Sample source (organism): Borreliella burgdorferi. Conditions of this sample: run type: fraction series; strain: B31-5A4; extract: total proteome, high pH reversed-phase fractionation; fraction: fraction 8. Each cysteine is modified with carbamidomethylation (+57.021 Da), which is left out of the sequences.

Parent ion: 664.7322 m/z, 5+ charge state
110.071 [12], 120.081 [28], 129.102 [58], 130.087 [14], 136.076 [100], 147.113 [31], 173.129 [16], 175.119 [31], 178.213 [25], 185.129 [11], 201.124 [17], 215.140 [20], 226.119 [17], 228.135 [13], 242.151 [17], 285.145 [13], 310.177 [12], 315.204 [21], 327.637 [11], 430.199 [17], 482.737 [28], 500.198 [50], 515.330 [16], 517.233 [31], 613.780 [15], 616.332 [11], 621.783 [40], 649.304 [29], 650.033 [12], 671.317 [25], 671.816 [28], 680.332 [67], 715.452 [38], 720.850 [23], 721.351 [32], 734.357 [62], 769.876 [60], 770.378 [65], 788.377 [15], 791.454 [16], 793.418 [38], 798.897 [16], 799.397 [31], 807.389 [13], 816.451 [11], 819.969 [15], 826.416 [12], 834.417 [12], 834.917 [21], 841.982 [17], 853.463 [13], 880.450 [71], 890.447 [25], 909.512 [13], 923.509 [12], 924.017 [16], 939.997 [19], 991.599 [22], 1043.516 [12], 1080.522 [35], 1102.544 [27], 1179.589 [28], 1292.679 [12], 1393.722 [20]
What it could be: unassigned
Precursor neutral mass: 3318.625 Da